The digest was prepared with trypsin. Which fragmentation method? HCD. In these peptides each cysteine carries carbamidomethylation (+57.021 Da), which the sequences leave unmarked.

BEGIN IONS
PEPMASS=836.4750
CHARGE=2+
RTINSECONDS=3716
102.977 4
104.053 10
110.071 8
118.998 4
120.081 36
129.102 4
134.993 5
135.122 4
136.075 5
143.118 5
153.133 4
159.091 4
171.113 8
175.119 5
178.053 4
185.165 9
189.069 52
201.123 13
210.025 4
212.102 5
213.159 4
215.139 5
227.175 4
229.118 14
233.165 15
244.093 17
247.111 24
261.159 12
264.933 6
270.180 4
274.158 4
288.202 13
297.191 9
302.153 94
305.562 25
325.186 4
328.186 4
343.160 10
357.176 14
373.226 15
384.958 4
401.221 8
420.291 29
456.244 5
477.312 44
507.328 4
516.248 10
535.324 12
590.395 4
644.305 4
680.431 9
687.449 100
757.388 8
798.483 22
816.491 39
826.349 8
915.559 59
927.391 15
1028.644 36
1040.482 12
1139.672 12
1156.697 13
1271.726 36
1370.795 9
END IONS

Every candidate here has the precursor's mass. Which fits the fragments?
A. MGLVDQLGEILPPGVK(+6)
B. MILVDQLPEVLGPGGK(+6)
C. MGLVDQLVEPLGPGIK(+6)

Option C, MGLVDQLVEPLGPGIK(+6). Matched fragment ions of the b and y series: 12 for A, 1 for B and 17 for C.

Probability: 0.99
Peak annotations:
153.133	y(1)
420.291	y(4)
477.312	y(5)
590.395	y(6)
687.449	y(7)
816.491	y(8)
915.559	y(9)
1028.644	y(10)
1156.697	y(11)
1271.726	y(12)
1370.795	y(13)
189.069	b(2)
302.153	b(3)
401.221	b(4)
516.248	b(5)
644.305	b(6)
757.388	b(7)
135.122	y(1)-H2O
798.483	y(8)-H2O
1139.672	y(11)-NH3
274.158	a(3)
373.226	a(4)
143.118	int(GL-CO)
171.113	int(GL)
185.165	int(LV-CO)
201.123	int(VE-CO)
212.102	int(GPG)
213.159	int(LV)
229.118	int(VE)
244.093	int(DQ)
270.180	int(GLV)
325.186	int(LGPG)
328.186	int(LVD)
343.160	int(VDQ)
357.176	int(DQL)
456.244	int(LVDQ)
535.324	int(PLGPGI)
104.053	imm. M